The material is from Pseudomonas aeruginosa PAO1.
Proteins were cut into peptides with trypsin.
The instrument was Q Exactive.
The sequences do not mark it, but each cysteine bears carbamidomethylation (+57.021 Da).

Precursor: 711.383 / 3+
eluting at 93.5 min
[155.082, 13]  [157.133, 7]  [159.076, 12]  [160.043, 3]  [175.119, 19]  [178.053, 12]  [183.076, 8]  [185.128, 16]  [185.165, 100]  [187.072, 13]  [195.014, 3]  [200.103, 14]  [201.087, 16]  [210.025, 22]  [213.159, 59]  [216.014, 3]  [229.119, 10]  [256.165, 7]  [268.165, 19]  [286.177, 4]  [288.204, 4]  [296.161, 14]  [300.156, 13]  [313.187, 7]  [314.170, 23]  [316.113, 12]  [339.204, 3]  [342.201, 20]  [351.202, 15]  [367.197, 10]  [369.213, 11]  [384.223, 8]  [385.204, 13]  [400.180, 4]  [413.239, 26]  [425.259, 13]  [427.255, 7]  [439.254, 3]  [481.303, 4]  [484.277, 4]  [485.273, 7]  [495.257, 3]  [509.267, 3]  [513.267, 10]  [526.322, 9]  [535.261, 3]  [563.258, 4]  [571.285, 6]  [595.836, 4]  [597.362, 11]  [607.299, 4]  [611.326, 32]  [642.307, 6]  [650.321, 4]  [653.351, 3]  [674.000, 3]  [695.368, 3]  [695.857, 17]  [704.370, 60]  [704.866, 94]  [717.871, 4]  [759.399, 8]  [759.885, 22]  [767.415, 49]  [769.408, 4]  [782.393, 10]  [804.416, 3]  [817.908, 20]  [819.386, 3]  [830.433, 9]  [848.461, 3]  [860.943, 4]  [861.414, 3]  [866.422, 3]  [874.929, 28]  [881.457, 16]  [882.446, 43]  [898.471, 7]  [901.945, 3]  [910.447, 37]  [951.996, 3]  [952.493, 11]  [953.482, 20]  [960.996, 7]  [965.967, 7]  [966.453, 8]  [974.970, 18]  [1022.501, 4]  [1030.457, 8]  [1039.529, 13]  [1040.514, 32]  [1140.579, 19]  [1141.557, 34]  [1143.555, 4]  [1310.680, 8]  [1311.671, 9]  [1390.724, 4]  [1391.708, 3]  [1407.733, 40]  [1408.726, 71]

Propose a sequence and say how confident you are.
LVEALAQPGLTSANGVGEHLR
Estimated probability: 0.90

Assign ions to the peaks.
ion	m/z
y1+	175.119
y2+	288.204
y3+	425.259
y5+	611.326
y7+	767.415
y8+	881.457
y9+	952.493
y10+	1039.529
y11+	1140.579
y13+	1310.680
y14+	1407.733
y14++	704.370
b2+	213.159
b3+	342.201
b4+	413.239
b5+	526.322
b6+	597.362
y10-NH3+	1022.501
y14-H2O++	695.368
y14-NH3++	695.857
y15-H2O++	759.399
y15-NH3++	759.885
a2+	185.165
internal ALA	256.165
internal PGL	268.165
internal EAL-H2O	296.161
internal VEA	300.156
internal LAQ	313.187
internal EAL	314.170
internal PGLT	369.213
internal ALAQ	384.223
y14++ M+1	704.866

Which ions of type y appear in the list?
y1, y2, y3, y5, y7, y8, y9, y10, y11, y13 and y14.

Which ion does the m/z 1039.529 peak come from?
The peak at m/z 1039.529 is assigned to y10+, which represents the last 10 residues (SANGVGEHLR), charge 1+.

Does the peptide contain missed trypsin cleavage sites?
No missed cleavages.